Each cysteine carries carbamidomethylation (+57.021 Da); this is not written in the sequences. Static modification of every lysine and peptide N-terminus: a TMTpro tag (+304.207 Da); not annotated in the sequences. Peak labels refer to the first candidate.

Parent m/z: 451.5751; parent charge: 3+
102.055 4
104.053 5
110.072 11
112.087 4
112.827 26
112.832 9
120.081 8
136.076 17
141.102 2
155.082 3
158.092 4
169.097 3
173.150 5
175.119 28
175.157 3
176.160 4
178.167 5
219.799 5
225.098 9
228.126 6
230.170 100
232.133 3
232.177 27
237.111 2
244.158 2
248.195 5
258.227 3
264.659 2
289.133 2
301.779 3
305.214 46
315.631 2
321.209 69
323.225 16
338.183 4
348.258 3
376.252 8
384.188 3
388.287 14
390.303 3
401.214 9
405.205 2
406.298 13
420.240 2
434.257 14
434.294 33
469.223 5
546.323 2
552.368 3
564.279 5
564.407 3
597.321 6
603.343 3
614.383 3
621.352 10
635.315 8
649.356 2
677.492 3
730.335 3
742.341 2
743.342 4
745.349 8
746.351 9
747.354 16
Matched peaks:
- y1, 175.119
- y3, 401.214
- y4, 564.279
- y5, 635.315
- b1, 376.252
- b4, 621.352
- y1-NH3, 158.092
- y3-NH3, 384.188
- b3-H2O, 546.323
- b4-H2O, 603.343
- a1, 348.258
- immonium E, 102.055
- immonium R-NH3, 112.087
- immonium Y, 136.076
- tag ion, 305.214
Suggested sequence: ATSGPAYPER (firm)
Modified residues: only the fixed ones; Molecular formula: C53[13C]7H94N14[15N]2O19; Theoretical neutral mass: 1351.7057 Da; Precursor error: -1.6 ppm; Bond coverage: 6 of 9; Observed mass: 1351.703 Da; Order taken from the database: T2-G4, P8-E9

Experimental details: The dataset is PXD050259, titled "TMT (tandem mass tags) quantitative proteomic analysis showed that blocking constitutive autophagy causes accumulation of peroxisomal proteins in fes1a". Organism of origin: Arabidopsis thaliana. Conditions of this sample: material: seedlings; medium: MS solid medium. enzyme=trypsin. Tandem mass spectra were obtained on Q Exactive HF by means of HCD fragmentation.